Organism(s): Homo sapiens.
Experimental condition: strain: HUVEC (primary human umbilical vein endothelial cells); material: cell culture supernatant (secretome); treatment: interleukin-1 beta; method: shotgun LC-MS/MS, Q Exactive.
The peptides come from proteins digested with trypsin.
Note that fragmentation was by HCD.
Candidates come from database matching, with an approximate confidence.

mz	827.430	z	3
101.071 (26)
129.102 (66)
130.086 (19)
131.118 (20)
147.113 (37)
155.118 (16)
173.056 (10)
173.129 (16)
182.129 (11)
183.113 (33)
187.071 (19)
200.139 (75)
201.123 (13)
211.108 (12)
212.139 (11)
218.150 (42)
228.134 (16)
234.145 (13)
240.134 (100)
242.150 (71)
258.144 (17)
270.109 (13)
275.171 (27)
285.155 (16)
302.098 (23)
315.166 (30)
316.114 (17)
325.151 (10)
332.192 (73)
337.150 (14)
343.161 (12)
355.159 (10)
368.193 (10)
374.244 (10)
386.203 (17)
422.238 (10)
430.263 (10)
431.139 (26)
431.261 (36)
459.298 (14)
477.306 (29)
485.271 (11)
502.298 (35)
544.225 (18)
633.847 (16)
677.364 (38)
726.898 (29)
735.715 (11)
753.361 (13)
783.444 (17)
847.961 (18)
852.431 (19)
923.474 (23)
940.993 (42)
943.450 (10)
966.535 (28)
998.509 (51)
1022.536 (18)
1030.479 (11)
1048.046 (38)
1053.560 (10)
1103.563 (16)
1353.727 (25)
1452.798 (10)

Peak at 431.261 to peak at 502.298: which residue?
The peaks are 71.037 apart, matching alanine (A) with residue mass 71.037.

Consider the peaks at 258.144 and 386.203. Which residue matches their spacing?
Delta = 128.059; match: glutamine (Q) (residue mass 128.059).

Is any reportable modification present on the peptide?
No, there is none to report.

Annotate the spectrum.
y1 +K: 147.113
y2 +A: 218.150
y3 +N: 332.192
y4 +V: 431.261
y5 +A: 502.298
y10: 966.535
y11 +S: 1053.560
y13^2+ +GR: 633.847
y14 +S: 1353.727
y14^2+: 677.364
y15 +V: 1452.798
y15^2+: 726.898
y16^2+ +L: 783.444
y17^2+ +E: 847.961
y19^2+ +GE: 940.993
y20^2+ +D: 998.509
y21^2+ +V: 1048.046
b3 +GSI: 258.144
b4 +Q: 386.203
b5 +V: 485.271
y1-18: 129.102
y1-17: 130.086
y2-18: 200.139
y2-17: 201.123
y3-17: 315.166
y22-17^2+: 1103.563
b3-18: 240.134
b4-18: 368.193
DG internal: 173.056
GE internal: 187.071
QV internal: 228.134
IQ internal: 242.150
NVA internal: 285.155
DGE internal: 302.098
GEE internal: 316.114
QVD internal: 343.161
DGEE internal: 431.139
Q immonium: 101.071

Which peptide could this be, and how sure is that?
GSIQVDGEELVSGRSPGPNVAVNAK (confidence 0.99)

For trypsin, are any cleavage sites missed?
Yes: after R14 (1 in all).

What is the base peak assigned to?
m/z 240.134 corresponds to b3-18, i.e. the first 3 residues (GSI), charge 1+ after loss of water.

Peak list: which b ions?
b3, b4 and b5.

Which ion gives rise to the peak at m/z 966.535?
The peak at m/z 966.535 is y10: the last 10 residues (PGPNVAVNAK), charge 1+.